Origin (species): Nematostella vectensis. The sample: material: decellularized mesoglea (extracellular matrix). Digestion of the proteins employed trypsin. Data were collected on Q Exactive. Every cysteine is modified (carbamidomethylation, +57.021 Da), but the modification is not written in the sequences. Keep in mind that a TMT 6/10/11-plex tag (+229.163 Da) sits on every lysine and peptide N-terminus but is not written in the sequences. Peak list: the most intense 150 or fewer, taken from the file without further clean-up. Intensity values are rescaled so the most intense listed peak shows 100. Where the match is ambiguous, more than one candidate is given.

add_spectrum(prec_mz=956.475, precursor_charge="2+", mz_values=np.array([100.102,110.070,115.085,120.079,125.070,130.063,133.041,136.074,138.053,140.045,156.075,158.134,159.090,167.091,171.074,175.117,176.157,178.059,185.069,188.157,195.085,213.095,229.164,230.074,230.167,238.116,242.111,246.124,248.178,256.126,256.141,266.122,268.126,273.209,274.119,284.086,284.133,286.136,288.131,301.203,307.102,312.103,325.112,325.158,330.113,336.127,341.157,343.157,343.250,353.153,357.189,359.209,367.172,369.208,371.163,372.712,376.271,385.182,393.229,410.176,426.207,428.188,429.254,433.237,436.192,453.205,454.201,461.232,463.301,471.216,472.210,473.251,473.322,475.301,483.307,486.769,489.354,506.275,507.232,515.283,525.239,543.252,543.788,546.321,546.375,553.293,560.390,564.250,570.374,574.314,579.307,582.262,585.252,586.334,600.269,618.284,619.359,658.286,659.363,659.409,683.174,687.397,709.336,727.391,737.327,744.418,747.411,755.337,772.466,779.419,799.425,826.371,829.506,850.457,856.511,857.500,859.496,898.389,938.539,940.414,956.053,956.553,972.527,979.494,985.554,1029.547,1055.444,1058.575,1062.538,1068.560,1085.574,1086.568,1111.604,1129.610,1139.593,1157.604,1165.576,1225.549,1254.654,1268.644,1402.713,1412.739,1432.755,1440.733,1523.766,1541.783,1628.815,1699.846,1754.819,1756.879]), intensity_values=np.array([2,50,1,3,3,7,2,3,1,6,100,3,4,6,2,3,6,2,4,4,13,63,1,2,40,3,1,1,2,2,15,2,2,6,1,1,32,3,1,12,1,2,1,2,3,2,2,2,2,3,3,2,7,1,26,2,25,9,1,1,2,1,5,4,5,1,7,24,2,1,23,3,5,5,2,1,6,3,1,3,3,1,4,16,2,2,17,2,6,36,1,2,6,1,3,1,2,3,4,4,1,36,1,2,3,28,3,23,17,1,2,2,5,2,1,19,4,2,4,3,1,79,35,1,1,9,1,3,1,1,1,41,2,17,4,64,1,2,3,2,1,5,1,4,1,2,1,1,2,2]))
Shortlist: {"ACIIGLDGGAPWTSAGH": "99%"}
Theoretical neutral mass: 1910.9512 Da | Intensity explained: 69% | Source protein: Profilin (NEMVEDRAFT_v1g246711, A7SQ65) | Position in protein: 26-42 | Specificity: one end was not made by the enzyme | Order not fixed by the main ion series: none
What each peak is: 156.075 y1, 1157.604 b10, 213.095 y2, 110.070 Imm-H, 1086.568 b9, 230.167 tag ion, 574.314 b3, 687.397 b4, 972.527 b7, 284.133 y3, 744.418 b5, 371.163 y4, 461.232 b2, 755.337 y7, 472.210 y5, 857.500 b6, 1129.610 a10, 546.321 a3, 195.085 y2-H2O, 301.203 b1, 1029.547 b8, 385.182 int(PWT), 367.172 int(PWT-H2O), 454.201 y5-H2O, 273.209 a1, 829.506 a6, 1412.739 a12, 159.090 Imm-W, 433.237 a2, 1139.593 b10-H2O, 1440.733 b12, 658.286 y6, 737.327 y7-H2O, 940.414 y10, 353.153 y4-H2O, 1058.575 a9, 600.269 int(PWTSAG), 286.136 int(GLD), 1254.654 b11, 1225.549 y13, 1756.879 b16, 230.074 int(DGG), 826.371 y8, 1541.783 b13, 133.041 Imm-C(cam), 343.157 int(GLDG), 266.122 y3-H2O, 246.124 int(CI-CO), 274.119 int(CI), 1068.560 b9-H2O, 1699.846 b15, 288.131 int(WT), 1523.766 b13-H2O, 1628.815 b14, 1055.444 y11, 543.252 int(PWTSA)